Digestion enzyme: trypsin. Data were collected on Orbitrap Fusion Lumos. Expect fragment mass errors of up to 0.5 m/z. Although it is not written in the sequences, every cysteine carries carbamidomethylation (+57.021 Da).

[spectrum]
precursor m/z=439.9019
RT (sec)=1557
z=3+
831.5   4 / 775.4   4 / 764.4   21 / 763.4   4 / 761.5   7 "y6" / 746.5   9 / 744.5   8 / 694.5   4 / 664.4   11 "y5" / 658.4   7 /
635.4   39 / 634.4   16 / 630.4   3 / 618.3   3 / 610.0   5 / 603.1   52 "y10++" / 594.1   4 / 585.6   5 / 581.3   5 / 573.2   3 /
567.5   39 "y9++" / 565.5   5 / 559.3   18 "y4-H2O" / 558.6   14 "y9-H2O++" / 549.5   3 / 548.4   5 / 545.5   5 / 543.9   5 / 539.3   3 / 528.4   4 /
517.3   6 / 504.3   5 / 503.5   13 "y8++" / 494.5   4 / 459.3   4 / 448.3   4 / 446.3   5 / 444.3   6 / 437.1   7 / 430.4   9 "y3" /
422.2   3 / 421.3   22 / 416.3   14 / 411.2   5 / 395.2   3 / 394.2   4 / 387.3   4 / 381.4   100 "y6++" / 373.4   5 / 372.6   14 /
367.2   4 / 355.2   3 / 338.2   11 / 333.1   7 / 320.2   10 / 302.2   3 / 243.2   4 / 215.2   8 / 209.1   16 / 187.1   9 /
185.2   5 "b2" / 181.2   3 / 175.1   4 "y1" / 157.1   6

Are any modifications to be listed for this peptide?
No modification to report.

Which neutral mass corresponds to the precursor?
Evaluating 3 × (m/z − 1.00728) gives 1316.684 Da.

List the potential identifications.
LAQEDPSFRVR (almost certain)

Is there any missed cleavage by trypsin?
Yes; the enzyme missed 1, after R9.

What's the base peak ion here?
What appears at m/z 381.4 is y6++, namely the last 6 residues (PSFRVR), charge 2+.